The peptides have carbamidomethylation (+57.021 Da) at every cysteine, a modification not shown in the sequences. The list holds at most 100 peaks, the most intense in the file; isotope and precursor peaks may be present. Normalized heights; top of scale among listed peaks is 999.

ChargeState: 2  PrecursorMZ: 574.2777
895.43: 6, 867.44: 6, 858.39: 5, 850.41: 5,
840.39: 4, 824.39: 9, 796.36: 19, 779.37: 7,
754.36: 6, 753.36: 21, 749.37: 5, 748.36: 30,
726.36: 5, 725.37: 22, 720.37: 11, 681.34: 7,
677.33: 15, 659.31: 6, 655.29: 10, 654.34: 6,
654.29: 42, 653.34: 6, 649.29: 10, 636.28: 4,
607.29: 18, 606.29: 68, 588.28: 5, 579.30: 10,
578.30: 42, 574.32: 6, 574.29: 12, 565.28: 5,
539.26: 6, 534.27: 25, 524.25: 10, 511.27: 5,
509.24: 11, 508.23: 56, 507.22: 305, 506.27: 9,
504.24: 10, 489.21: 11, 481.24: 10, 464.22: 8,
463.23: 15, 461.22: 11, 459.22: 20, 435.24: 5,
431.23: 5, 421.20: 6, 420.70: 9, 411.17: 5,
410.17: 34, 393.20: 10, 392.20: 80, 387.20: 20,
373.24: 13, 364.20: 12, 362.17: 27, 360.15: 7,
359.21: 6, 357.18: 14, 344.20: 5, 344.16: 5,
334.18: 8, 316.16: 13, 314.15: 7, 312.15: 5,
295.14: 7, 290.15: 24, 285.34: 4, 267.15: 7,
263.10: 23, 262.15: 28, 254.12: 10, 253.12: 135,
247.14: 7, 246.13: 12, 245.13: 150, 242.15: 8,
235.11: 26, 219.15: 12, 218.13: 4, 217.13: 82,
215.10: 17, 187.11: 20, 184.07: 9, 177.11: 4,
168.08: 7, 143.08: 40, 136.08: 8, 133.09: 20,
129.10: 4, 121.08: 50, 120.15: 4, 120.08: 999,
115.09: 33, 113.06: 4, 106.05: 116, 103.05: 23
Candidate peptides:
1) AAFPFFDVFS | high
Modifications: none; Formula: C59H74N10O14; Error: +2.0 ppm; Matched intensity: 83%; Bond coverage: 8 of 9; Protein match: LanC-like protein 3 (LOC116287395, A0A6P8HBQ8); Location: 409-418; Observed mass: 1146.541 Da
Identified fragments: 106.05: y1; 115.09: a2; 120.08: immonium F; 121.08: immonium F iso1; 143.08: b2; 187.11: int DV-CO; 215.10: int DV; 217.13: int FP-CO; 218.13: int FP-CO iso1; 219.15: int VF-CO; 235.11: y2-H2O; 245.13: int FP; 246.13: int FP iso1; 247.14: int VF; 253.12: y2; 254.12: y2 iso1; 262.15: a3; 263.10: int FD; 267.15: int FF-CO; 290.15: b3; 295.14: int FF; 316.16: int AFP; 334.18: y3-H2O; 359.21: a4; 362.17: int FDV; 387.20: b4; 392.20: int FPF; 393.20: int FPF iso1; 410.17: int FFD; 411.17: int FFD iso1; 463.23: int AFPF; 506.27: a5; 507.22: int PFFD; 508.23: int PFFD iso1; 509.24: int FFDV; 534.27: b5; 539.26: int FPFF; 606.29: int PFFDV; 607.29: int PFFDV iso1; 653.34: a6; 681.34: b6; 753.36: int PFFDVF; 754.36: int PFFDVF iso1; 796.36: b7; 840.39: y7-H2O; 858.39: y7; 867.44: a8; 895.43: b8

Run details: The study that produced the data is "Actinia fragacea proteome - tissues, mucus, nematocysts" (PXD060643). Sample: Actinia fragacea. Sample conditions: material: nematocysts; extract: SDT buffer protein extract, trypsin digest. The digestion used trypsin. Spectrometer: Q Exactive HF.